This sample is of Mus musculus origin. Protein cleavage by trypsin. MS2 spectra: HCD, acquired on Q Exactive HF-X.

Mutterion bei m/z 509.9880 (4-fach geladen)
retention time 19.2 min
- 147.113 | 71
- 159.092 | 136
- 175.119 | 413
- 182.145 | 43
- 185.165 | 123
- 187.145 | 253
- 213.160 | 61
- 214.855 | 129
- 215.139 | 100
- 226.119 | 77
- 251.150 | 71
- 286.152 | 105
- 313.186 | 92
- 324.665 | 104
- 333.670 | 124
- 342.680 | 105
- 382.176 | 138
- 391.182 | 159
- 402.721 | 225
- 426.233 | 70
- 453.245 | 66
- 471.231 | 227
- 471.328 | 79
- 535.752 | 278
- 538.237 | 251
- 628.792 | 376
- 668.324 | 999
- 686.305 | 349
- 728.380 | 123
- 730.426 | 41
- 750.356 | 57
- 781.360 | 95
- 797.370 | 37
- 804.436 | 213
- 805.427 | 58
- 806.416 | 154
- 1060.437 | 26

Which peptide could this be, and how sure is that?
ERHDKDWEQESERHR (high)

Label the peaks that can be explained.
immonium W: 159.092
y(1): 175.119
b(2): 286.152
b(5)-H2O²⁺: 324.665
b(5)²⁺: 333.670
y(5)²⁺: 342.680
b(6)-H2O²⁺: 382.176
b(6)²⁺: 391.182
y(7)²⁺: 471.231
y(8)²⁺: 535.752
b(4): 538.237
y(9)²⁺: 628.792
y(10)²⁺: 686.305
y(11)²⁺: 750.356
b(6): 781.360

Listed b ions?
b2, b4, b5 and b6.

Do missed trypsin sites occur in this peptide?
Cleavage did not occur after R2, K5 and R13; the total is 3.

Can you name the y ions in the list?
y1, y5, y7, y8, y9, y10 and y11.